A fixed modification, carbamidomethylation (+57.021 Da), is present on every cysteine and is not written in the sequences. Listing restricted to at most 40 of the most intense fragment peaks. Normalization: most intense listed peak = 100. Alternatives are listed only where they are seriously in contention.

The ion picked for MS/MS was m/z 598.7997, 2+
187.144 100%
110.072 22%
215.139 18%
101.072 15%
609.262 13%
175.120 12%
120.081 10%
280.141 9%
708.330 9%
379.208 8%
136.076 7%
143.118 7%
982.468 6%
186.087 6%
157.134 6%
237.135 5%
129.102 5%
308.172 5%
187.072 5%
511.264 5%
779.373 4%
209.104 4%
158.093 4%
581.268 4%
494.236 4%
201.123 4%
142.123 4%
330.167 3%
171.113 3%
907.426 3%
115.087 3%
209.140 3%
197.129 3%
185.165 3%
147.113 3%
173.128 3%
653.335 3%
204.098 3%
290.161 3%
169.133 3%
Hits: {"TLDDVAAHVAQG": "fairly confident"}
Modifications: none; Elemental formula: C50H81N15O19; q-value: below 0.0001; Source protein: Aminotransferase, class III (L490_1664, A0ABR4RCC0); Location: 445-456; Observed mass: 1195.585 Da
Assignments: 101.072: Imm-Q, 110.072: Imm-H, 143.118: int(VA-CO), 171.113: int(VA), 186.087: y2-H2O, 187.072: y2-NH3, 187.144: a2, 197.129: b2-H2O, 204.098: y2, 209.104: int(AH), 209.140: int(HV-CO), 215.139: b2, 237.135: int(HV), 280.141: int(AAH), 308.172: int(AHV), 330.167: b3, 379.208: int(VAAH), 494.236: y5-NH3, 511.264: y5, 653.335: y7, 982.468: y10

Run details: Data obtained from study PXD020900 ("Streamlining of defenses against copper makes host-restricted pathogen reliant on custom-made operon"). Sample from Bordetella bronchiseptica. Experimental condition: material: cells; medium: Stainer-Scholte medium. Enzyme: trypsin. Mass spectrometer used: Q Exactive.